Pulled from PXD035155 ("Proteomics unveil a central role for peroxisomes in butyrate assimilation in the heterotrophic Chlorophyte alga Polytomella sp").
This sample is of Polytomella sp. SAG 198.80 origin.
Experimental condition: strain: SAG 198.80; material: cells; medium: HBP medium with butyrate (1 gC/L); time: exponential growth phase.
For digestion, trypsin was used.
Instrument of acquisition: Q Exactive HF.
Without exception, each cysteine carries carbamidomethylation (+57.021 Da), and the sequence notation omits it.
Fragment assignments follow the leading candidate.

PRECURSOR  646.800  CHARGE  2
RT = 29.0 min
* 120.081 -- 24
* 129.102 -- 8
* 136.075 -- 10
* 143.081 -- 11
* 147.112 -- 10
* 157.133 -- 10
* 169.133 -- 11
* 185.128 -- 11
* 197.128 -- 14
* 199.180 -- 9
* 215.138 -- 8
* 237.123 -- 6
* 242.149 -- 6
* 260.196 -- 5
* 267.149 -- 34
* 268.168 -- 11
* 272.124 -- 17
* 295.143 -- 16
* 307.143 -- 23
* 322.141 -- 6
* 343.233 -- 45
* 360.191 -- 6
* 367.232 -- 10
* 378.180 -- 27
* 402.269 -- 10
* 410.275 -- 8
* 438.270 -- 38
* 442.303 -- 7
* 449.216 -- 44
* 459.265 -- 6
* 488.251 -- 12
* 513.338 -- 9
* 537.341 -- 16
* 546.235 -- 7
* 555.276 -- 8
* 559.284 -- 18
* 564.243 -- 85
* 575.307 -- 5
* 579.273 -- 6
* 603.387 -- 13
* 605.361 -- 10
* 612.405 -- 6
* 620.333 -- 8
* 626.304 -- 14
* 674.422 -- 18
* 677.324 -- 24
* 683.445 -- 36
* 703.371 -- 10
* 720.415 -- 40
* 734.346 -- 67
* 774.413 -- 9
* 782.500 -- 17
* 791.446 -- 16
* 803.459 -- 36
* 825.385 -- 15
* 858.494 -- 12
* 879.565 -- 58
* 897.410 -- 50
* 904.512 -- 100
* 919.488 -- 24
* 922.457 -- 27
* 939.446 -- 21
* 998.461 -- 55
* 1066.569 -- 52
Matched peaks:
147.112 y1
307.143 y2
378.180 y3
449.216 y4
564.243 y5
677.324 y6
734.346 y7
897.410 y8
998.461 y9
295.143 b2
129.102 y1-H2O
267.149 a2
322.141 int. TYG
120.081 Imm-F
136.075 Imm-Y
Peptide call: FFTYGIN[+0.9840]AACK [0.99]
PTMs: deamidation on N7
Molecular formula: C60H85N13O17S
Calculated monoisotopic mass: 1291.5907 Da
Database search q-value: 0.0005
Source protein: Phosphate acetyltransferase (PPAR00522_LOCUS16379, A0A7S0VCB8)
Location: 254-264
Measured neutral mass: 1291.585 Da
Order not fixed by the main ion series: none